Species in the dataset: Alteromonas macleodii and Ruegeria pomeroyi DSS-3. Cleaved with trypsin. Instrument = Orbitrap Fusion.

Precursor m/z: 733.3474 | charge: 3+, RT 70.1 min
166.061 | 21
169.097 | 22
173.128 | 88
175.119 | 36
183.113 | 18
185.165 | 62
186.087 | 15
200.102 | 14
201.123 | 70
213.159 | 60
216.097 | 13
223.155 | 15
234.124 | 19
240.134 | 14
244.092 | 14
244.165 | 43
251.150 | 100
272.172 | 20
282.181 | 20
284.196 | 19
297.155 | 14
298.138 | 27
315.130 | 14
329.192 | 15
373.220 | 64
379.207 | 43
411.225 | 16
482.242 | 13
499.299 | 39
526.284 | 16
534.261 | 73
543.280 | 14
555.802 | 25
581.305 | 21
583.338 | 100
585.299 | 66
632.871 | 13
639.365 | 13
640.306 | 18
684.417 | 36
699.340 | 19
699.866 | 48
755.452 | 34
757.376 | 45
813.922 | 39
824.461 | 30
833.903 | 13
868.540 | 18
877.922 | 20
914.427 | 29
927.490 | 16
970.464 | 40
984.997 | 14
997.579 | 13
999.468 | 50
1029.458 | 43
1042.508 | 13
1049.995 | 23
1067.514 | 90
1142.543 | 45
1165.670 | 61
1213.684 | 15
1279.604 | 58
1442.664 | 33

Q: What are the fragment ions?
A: 175.119 (y1); 272.172 (y2); 373.220 (y3); 585.299 (y5); 699.340 (y6); 914.427 (y8); 1029.458 (y9); 1142.543 (y10); 1279.604 (y11); 640.306 (y11²⁺); 1442.664 (y12); 877.922 (y15²⁺); 999.468 (y18²⁺); 1049.995 (y19²⁺); 201.123 (b2); 183.113 (b2-H2O); 240.134 (b3-H2O); 297.155 (b4-H2O); 173.128 (a2); 216.097 (TGG internal); 244.092 (GGE internal); 315.130 (GGEA internal)

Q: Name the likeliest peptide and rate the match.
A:
#1 VTGGEAQLYHLDNTNPDTPR - 90%

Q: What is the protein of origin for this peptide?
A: CobN (SPO2863, Q5LPI5, Ruegeria pomeroyi), residues 964 to 983.

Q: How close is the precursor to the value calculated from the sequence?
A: By calculation the m/z is 733.3539, which means an error of -8.9 ppm.

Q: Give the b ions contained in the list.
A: b2.